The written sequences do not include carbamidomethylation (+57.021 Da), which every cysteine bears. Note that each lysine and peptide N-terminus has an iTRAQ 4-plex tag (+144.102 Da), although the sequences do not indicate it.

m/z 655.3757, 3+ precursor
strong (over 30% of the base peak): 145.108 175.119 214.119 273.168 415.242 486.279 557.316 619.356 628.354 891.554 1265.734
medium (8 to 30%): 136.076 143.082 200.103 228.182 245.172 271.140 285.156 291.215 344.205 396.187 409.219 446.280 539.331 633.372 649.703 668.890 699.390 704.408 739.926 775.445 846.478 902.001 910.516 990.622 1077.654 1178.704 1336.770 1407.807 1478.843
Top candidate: QAAAAAASTSVKPIFSR
ID confidence: almost certain, 99%
Modifications: only the fixed ones
Molecular formula: C81[13C]6H146N24[15N]2O25
Theoretical neutral mass: 1963.1094 Da
Error: -2.1 ppm
Intensity explained: 88%
Observed mass: 1963.105 Da
Peak assignments: {"143.082": "int AA", "145.108": "intact tag", "175.119": "y1+", "214.119": "int AAA", "245.172": "a1+", "273.168": "b1+", "285.156": "int AAAA", "344.205": "b2+", "409.219": "y3+", "415.242": "b3+", "446.280": "y6++", "486.279": "b4+", "539.331": "y8++", "557.316": "b5+", "619.356": "y5+", "628.354": "b6+", "633.372": "y10++", "649.703": "p-NH3+++", "668.890": "y11++", "699.390": "b7+", "704.408": "y12++", "739.926": "y13++", "775.445": "y14++", "846.478": "y16++", "891.554": "y6+", "990.622": "y7+", "1077.654": "y8+", "1178.704": "y9+", "1265.734": "y10+", "1336.770": "y11+", "1407.807": "y12+", "1478.843": "y13+"}

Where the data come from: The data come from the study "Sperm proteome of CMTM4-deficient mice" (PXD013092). The sample originates from Mus musculus. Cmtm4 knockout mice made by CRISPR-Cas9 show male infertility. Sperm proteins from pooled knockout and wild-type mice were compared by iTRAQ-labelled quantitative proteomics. Protease: trypsin. Spectra from Q Exactive.